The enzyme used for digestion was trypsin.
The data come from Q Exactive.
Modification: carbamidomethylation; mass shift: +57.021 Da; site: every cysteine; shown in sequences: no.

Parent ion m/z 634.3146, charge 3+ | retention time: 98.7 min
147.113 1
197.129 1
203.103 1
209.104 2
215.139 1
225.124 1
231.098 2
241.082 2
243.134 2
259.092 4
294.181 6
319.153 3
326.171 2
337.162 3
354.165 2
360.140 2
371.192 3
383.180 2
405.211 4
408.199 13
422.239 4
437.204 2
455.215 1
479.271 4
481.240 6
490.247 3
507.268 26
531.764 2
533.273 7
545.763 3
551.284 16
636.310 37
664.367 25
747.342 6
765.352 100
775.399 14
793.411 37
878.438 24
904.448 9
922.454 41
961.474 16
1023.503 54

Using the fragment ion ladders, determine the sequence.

The precursor sits at m/z 634.3146 with charge 3+, so the neutral mass is 1899.922 Da.

y ladder, read from the C-terminal end, beginning with water plus a proton (19.018):
y1 147.113: +128.095 = K
y2 294.181: +147.068 = F
y3 422.239: +128.058 = Q
y4 551.284: +129.045 = E
y5 664.367: +113.083 = L/I
y6 793.411: +129.044 = a gap consistent with E
y7 922.454: +129.043 = E
y8 1023.503: +101.049 = T
Subtracting the last y ion from MH+: 877.43 = an open gap

Take a proton (1.007) as the start and read the b series from the N-terminus:
b2 209.104: +208.097 = a gap that could be A + H
b3 337.162: +128.058 = Q
b4 408.199: +71.037 = A
b5 507.268: +99.069 = V
b6 636.310: +129.042 = E
b7 765.352: +129.042 = E
b8 878.438: +113.086 = L/I

Sequence with mass gaps: {208.097}QAVEELTE{129.044}LEQFK. L stands for leucine or isoleucine, which have the same mass.

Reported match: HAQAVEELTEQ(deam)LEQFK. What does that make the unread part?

208.097 = HA (calculated 208.096)
129.044 = Q(deam) (calculated 129.043)
Whole peptide: calculated 1899.921 Da, measured 1899.922.

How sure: 99%
Marked peaks: y1 = 147.113 | internal LT-H2O = 197.129 | internal TE-CO = 203.103 | b2 = 209.104 | internal LT = 215.139 | internal EL-H2O = 225.124 | internal TE = 231.098 | internal EE-H2O = 241.082 | internal EL = 243.134 | internal EE = 259.092 | y2 = 294.181 | b3-H2O = 319.153 | b3 = 337.162 | internal TEQ(deam) = 360.140 | internal LEQ = 371.192 | b7++ = 383.180 | y3-NH3 = 405.211 | b4 = 408.199 | y3 = 422.239 | a5 = 479.271 | b9-H2O++ = 481.240 | b9++ = 490.247 | b5 = 507.268 | y4-H2O = 533.273 | b10-H2O++ = 545.763 | y4 = 551.284 | b6 = 636.310 | y5 = 664.367 | b7-H2O = 747.342 | b7 = 765.352 | y6-H2O = 775.399 | y6 = 793.411 | b8 = 878.438 | y7-H2O = 904.448 | y7 = 922.454 | b9-H2O = 961.474 | y8 = 1023.503